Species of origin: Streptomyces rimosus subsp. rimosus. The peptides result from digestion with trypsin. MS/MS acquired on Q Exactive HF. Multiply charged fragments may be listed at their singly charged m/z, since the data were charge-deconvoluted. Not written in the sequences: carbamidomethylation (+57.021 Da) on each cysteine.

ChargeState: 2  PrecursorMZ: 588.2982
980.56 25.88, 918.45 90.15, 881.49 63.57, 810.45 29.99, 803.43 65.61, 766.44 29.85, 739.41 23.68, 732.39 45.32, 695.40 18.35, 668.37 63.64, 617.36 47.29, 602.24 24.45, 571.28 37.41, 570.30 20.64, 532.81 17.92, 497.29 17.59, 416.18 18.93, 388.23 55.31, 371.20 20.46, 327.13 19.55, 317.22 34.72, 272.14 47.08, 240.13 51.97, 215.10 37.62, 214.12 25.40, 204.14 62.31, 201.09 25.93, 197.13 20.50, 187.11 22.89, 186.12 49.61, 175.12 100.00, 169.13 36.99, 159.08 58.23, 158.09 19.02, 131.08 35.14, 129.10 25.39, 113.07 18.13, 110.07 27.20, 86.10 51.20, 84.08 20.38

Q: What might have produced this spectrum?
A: GTVDADGTAAIGK
Confidence: confident, 99%

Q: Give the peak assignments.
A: 918.45 = y10; 803.43 = y9; 204.14 = y2; 159.08 = b2; 240.13 = b3-H2O; 86.10 = immonium L/I; 186.12 = y2-H2O; 617.36 = y7; 732.39 = y8; 131.08 = a2; 317.22 = y3; 129.10 = y1-H2O; 187.11 = y2-NH3; 84.08 = immonium K-NH3